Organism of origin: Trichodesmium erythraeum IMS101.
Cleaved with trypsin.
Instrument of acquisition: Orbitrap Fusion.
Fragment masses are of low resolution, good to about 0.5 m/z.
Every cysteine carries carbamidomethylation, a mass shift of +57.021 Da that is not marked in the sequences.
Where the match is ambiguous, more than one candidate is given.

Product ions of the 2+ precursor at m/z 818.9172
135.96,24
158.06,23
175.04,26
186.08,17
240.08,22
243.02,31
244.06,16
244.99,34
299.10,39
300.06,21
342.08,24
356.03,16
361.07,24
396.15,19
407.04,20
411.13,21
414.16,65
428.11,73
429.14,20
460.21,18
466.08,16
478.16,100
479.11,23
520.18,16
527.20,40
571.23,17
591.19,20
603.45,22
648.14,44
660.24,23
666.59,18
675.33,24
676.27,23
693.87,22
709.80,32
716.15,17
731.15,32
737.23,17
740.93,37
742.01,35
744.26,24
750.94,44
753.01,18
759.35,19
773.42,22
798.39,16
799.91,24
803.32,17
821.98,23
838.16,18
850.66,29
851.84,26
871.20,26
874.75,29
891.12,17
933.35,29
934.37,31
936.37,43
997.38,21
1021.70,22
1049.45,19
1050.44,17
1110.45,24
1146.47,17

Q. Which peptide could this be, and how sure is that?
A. NALEVIYQDLPM[Oxidation]SK, probability 99%

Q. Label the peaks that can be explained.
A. 478.16 [y4] | 591.19 [y5 +L] | 997.38 [y8 +YQD] | 1110.45 [y9 +I] | 186.08 [b2 +NA] | 299.10 [b3 +L] | 428.11 [b4 +E] | 527.20 [b5 +V] | 803.32 [b7 +IY] | 411.13 [b4-17] | 158.06 [a2] | 135.96 [immonium Y] | 429.14 [b4 isotope] | 479.11 [y4 isotope]

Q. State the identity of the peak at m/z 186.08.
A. The ion observed at m/z 186.08 is b2. It represents the first 2 residues (NA), charge 1+.

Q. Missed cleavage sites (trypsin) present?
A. No missed cleavages.

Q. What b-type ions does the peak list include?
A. b2, b3, b4, b5 and b7.